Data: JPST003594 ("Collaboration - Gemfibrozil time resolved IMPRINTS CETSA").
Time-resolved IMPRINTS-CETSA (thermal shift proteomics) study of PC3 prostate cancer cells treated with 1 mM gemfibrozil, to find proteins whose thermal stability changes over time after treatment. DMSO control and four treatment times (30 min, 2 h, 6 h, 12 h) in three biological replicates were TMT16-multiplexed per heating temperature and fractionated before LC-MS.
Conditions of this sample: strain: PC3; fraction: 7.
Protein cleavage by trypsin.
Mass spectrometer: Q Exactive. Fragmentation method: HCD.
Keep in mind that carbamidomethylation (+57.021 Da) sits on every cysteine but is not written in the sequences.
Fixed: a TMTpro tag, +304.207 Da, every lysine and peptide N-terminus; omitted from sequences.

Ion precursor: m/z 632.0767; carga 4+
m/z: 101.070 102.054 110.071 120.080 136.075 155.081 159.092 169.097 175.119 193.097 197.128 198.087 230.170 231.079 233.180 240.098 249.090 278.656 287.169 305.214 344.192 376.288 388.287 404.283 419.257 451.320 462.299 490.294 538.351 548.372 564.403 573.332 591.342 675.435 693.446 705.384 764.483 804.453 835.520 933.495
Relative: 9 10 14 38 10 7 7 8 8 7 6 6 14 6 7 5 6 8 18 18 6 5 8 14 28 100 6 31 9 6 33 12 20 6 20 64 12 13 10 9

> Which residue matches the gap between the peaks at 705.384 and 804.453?
Taking the difference yields 99.069, in agreement with valine (V), residue mass 99.068.

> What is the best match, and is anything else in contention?
NATNVEQSFM[+15.9949]TM[+15.9949]AAEIK
Est. probability: 99%

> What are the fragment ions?
101.07 -> immonium Q, 102.05 -> immonium E, 120.08 -> immonium F, 231.08 -> internal M[+15.9949]T-H2O, 249.09 -> internal M[+15.9949]T, 305.21 -> cleaved tag, 419.26 -> b(1), 451.32 -> y(1), 462.30 -> a(2), 490.29 -> b(2), 564.40 -> y(2), 573.33 -> b(3)-H2O, 591.34 -> b(3), 675.44 -> y(3)-H2O, 693.45 -> y(3), 705.38 -> b(4), 764.48 -> y(4), 804.45 -> b(5), 835.52 -> y(5), 933.50 -> b(6)

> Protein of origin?
Ras-related protein Rab-1A (RAB1A, P62820), residues 157 to 173.